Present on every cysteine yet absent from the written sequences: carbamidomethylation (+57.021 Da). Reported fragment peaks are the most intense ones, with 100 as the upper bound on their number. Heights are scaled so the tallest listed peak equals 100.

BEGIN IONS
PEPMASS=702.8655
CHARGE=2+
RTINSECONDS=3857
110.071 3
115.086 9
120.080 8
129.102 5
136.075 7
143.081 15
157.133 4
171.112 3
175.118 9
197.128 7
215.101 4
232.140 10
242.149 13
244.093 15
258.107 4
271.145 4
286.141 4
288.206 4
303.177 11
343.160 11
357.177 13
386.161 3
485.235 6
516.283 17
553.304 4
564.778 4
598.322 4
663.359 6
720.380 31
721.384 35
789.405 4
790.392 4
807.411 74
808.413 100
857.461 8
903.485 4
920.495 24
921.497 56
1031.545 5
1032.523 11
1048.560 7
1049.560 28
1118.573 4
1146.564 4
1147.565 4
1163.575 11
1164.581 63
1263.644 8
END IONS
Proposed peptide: AAVDQLSGFNVAGR
Probability correct: 99%
Mods: none | Intensity explained: 46% | Bond coverage: 11 of 13 | Protein match: Pre-mRNA branch site protein p14, putative (TGME49_305010, A0A125YY00) | Position in protein: 105-118 | Neutral mass: 1403.716 Da | Order not fixed by the main ion series: N10-V11
Ion assignments: 115.09 -> a2 | 120.08 -> F immonium | 143.08 -> b2 | 171.11 -> internal-AV | 175.12 -> y1 | 215.10 -> internal-VD | 232.14 -> y2 | 242.15 -> b3 | 244.09 -> internal-DQ | 286.14 -> internal-AVD | 303.18 -> y3 | 343.16 -> internal-VDQ | 357.18 -> b4 | 485.24 -> b5 | 516.28 -> y5 | 598.32 -> b6 | 663.36 -> y6 | 720.38 -> y7 | 789.41 -> y8-H2O | 790.39 -> y8-NH3 | 807.41 -> y8 | 920.50 -> y9 | 1048.56 -> y10 | 1146.56 -> y11-NH3 | 1147.57 -> y11-NH3 13C | 1163.58 -> y11

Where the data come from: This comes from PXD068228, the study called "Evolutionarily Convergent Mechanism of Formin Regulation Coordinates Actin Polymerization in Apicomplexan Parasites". Source species: Toxoplasma gondii ME49. The enzyme used for digestion was trypsin. Instrument = Orbitrap Eclipse.